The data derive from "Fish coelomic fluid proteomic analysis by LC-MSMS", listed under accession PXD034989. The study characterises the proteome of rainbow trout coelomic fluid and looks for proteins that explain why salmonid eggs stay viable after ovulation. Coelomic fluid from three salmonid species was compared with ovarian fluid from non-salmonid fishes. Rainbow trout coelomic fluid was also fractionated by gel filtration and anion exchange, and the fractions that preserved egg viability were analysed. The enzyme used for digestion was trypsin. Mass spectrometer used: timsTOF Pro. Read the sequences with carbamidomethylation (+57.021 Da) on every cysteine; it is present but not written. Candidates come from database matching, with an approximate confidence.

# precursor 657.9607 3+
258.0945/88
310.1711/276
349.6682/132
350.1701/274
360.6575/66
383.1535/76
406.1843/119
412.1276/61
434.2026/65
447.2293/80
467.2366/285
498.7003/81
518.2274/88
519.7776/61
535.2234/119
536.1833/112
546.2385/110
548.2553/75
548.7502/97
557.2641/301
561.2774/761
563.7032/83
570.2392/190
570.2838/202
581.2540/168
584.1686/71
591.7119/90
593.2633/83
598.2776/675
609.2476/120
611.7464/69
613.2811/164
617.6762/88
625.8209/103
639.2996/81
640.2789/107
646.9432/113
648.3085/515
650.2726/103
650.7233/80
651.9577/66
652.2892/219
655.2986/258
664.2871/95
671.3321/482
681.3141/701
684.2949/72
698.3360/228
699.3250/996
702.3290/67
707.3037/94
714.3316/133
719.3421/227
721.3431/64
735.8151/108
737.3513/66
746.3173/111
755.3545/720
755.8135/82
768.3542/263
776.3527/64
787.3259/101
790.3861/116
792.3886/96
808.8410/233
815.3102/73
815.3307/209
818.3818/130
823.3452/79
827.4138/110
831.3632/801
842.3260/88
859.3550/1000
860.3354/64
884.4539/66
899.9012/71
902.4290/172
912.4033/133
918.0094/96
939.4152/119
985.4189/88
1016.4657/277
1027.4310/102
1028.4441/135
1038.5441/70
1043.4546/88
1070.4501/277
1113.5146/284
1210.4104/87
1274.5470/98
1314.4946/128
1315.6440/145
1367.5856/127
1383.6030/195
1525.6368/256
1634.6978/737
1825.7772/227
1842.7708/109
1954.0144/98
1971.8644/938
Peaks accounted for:
  310.17 y2
  447.23 y3
  561.28 y5
  698.34 y6
  349.67 y6^2
  755.35 y7
  902.43 y8
  1016.47 y9
  1113.51 y10
  557.26 y10^2
  467.24 b3
  598.28 b4
  699.33 b5
  350.17 b5^2
  859.36 b6
  1070.45 b8
  1274.55 b10
  1525.64 b13
  1825.78 b15
  548.75 y10-17^2
  1634.70 y14-18
  581.25 b4-17
  681.31 b5-18
  842.33 b6-17
  823.35 b14-17^2
  570.28 a4
  671.33 a5
  831.36 a6
  651.96 precursor-18^3
  652.29 precursor-17^3
  1971.86 precursor
Best hit: RYFMTCPNFGHGGHYK
Certainty: high, 99%
Calculated mass: 1970.8668 Da
Intensity explained: 60%
Cleavages seen: 12 of 15
From protein: Hemopexin (hpxb, A0A8D0ARE1)
Protein positions: 240-255